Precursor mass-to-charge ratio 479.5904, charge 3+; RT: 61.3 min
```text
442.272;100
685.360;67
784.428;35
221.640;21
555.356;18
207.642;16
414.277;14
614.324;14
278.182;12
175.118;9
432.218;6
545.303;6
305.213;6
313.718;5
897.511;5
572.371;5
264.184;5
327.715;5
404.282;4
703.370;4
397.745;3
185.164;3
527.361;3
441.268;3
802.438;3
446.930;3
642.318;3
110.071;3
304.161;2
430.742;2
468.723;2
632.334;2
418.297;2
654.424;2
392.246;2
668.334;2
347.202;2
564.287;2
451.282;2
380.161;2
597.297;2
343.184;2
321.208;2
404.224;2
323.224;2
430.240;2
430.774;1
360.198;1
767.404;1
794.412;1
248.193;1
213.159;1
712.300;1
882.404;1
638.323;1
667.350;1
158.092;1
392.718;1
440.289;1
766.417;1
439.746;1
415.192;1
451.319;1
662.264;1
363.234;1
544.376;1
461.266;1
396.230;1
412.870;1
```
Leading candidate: [TMTpro]-HIVAS[Phospho]LQER - near certain, 99%
Mods: a TMTpro tag on the N-terminus and phosphorylation on S5 | Molecular formula: C53[13C]7H103N16[15N]2O20P | Explained intensity: 78% | Bond coverage: 8 of 8 | Measured neutral mass: 1435.749 Da
Marked peaks:
immonium H: 110.071
y(1)-NH3: 158.092
y(1): 175.118
int(IV-CO): 185.164
int(IV): 213.159
b(1)(2+): 221.640
b(2)(2+): 278.182
y(2): 304.161
whole tag: 305.213
b(3)(2+): 327.715
y(6)-H3PO4(2+): 343.184
b(4)(2+): 363.234
y(7)-H3PO4(2+): 392.718
b(5)-H3PO4(2+): 397.745
a(1): 414.277
y(3)-NH3: 415.192
y(3): 432.218
b(1): 442.272
parent-H3PO4(3+): 446.930
a(2): 527.361
y(4): 545.303
b(2): 555.356
y(5)-H3PO4: 614.324
b(3): 654.424
y(6)-H3PO4: 685.360
y(5): 712.300
y(7)-H3PO4: 784.428
y(7): 882.404
y(8)-H3PO4: 897.511

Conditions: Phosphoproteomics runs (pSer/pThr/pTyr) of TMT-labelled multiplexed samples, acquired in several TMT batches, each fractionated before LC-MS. Conditions of this sample: fraction: 1. Digestion: trypsin. The experiment used HCD for fragmentation.